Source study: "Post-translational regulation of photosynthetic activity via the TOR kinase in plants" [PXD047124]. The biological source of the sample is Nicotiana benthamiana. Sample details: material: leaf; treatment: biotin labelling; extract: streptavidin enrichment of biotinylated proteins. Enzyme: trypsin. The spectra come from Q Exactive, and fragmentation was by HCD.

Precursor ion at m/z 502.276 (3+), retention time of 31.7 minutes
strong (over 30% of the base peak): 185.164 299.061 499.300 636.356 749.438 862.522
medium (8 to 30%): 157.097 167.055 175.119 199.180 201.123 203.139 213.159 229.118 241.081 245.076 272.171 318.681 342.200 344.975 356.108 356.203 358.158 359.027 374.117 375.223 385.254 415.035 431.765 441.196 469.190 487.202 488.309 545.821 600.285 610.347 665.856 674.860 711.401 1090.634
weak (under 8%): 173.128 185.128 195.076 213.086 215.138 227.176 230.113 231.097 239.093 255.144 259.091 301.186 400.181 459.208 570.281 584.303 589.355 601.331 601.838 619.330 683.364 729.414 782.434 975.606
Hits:
1) GVEEDLLIHNLPR: confident
PTMs: none | Monoisotopic mass: 1503.8045 Da | Matched intensity: 62% | Precursor neutral mass: 1503.806 Da
Identified fragments:
- 157.097: b2
- 175.119: y1
- 199.180: LL-CO internal
- 201.123: VE-CO internal
- 227.176: LL internal
- 229.118: VE internal
- 231.097: EE-CO internal
- 241.081: EE-H2O internal
- 245.076: ED internal
- 255.144: y2-NH3
- 259.091: EE internal
- 272.171: y2
- 318.681: y5++
- 342.200: DLL internal
- 356.108: EED-H2O internal
- 358.158: VEE internal
- 374.117: EED internal
- 375.223: y6++
- 385.254: y3
- 431.765: y7++
- 487.202: EEDL internal
- 488.309: y8++
- 499.300: y4
- 545.821: y9++
- 601.331: y10-H2O++
- 601.838: y10-H2O++ isotope
- 610.347: y10++
- 619.330: y5-NH3
- 636.356: y5
- 665.856: b12++
- 674.860: y11++
- 749.438: y6
- 862.522: y7
- 975.606: y8
- 1090.634: y9